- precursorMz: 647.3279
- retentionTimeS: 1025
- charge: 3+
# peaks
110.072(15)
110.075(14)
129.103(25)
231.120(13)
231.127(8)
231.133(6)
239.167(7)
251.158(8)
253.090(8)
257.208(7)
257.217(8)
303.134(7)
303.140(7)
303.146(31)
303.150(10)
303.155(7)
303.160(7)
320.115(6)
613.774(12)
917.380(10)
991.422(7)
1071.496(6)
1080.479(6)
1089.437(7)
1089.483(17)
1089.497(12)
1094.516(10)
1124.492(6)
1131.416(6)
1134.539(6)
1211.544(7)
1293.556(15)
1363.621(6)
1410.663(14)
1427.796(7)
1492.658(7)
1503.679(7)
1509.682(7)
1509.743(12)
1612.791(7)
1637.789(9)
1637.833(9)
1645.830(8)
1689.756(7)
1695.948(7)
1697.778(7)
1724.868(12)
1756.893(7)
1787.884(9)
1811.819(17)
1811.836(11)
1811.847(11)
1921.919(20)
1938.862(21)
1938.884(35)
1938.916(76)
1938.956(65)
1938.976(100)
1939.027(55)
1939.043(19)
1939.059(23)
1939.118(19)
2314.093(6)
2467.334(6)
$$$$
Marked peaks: 110.072 Imm-H; 303.146 y2; 613.774 b10++; 1089.483 b9; 1410.663 b12; 1509.743 b13; 1637.833 b14; 1724.868 y14; 1756.893 b15-H2O; 1811.847 y15
Top hit: KSLTNDWEDHLAVKHF [90%]
Formula: C88H130N24O26 | Mass error: +1.6 ppm | Explained intensity: 15% | Bonds covered: 7 of 15 | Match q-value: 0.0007 | Neutral mass: 1938.962 Da | Residues whose order the peaks leave open: L3-D9, L11-A12, H15-F16

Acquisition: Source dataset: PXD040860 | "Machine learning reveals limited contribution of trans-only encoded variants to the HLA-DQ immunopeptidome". Material from Homo sapiens was analysed. Sample conditions: run type: fraction series; strain: IHW09084; material: HLA-homozygous B lymphoblastoid cells; medium: RPMI with 15% fetal bovine serum and sodium pyruvate; extract: HLA-DQ-bound peptides (SPVL3 antibody affinity eluate); fraction: RP-HPLC fraction 21. The samples were not digested with a protease. Spectrometer: TripleTOF 5600.